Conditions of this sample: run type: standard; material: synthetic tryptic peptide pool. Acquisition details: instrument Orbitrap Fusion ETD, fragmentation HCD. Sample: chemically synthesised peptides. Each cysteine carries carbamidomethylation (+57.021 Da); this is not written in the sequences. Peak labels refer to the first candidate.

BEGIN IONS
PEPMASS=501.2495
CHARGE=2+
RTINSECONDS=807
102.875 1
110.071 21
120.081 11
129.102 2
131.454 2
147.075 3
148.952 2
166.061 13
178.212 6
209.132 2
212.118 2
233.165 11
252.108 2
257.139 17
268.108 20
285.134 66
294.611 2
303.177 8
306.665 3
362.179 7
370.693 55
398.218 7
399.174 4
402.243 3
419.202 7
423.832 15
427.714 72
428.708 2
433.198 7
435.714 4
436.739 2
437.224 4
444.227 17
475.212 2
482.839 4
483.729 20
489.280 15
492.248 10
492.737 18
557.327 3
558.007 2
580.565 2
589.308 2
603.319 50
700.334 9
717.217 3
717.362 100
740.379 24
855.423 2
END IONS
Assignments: 147.08 y(1), 303.18 y(2), 402.24 y(3), 489.28 y(4), 603.32 y(5), 717.36 y(6), 427.71 y(7)²⁺, 285.13 b(2), 399.17 b(3), 855.42 b(7), 700.33 y(6)-NH3, 419.20 b(7)-H2O²⁺, 257.14 a(2), 492.25 precursor-H2O²⁺, 492.74 precursor-NH3²⁺, 252.11 int. HN, 110.07 imm H, 120.08 imm F
Hits:
1. FHNNSVRQ | firm
Chemical formula: C42H64N16O13 | Calculated monoisotopic mass: 1000.4839 Da | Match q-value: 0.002 | Measured neutral mass: 1000.484 Da | Order not fixed by the main ion series: none